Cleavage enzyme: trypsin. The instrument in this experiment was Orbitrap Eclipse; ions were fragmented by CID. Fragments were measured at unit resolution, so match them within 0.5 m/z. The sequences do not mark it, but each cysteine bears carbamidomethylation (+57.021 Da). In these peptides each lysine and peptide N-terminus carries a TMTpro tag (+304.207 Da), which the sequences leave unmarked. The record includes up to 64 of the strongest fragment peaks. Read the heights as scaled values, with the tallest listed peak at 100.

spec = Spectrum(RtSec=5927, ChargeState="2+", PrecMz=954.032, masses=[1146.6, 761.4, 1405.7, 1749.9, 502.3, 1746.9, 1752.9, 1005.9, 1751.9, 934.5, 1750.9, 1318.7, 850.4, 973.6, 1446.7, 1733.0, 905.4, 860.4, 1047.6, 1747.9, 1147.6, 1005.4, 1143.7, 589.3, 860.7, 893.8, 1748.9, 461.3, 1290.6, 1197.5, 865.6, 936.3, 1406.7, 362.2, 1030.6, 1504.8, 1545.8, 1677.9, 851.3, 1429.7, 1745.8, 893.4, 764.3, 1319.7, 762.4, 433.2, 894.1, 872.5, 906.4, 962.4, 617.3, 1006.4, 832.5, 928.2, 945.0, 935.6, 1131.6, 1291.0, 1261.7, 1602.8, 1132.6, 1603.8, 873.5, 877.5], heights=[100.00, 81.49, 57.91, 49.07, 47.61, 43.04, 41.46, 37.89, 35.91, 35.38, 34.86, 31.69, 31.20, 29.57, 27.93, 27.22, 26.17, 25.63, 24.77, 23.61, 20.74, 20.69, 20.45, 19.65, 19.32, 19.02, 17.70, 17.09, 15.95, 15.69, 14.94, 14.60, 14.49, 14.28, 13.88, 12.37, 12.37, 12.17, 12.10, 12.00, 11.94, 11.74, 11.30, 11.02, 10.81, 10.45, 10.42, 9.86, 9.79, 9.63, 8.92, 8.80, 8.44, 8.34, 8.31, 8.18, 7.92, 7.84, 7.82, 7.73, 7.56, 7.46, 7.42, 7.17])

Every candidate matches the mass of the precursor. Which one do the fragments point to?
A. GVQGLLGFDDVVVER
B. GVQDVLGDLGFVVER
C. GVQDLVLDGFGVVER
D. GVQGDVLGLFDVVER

D, that is, GVQGDVLGLFDVVER.

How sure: 0.99
Ion assignments: y4+ 502.3, y5+ 617.3, y6+ 764.3, y7+ 877.5, y8+ 934.5, y9+ 1047.6, y10+ 1146.6, y11+ 1261.7, y12+ 1318.7, y13+ 1446.7, y14+ 1545.8, b1+ 362.2, b2+ 461.3, b3+ 589.3, b5+ 761.4, b7+ 973.6, b8+ 1030.6, b9+ 1143.7, b10+ 1290.6, b11+ 1405.7, b12+ 1504.8, b13+ 1603.8, b14+ 1733.0, y13-NH3+ 1429.7, a2+ 433.2, a6+ 832.5, b6+ or y7-NH3+ 860.4, p-H2O++ 945.0, b5+ isotope 762.4, y8+ isotope 935.6, y10+ isotope 1147.6, y12+ isotope 1319.7, b11+ isotope 1406.7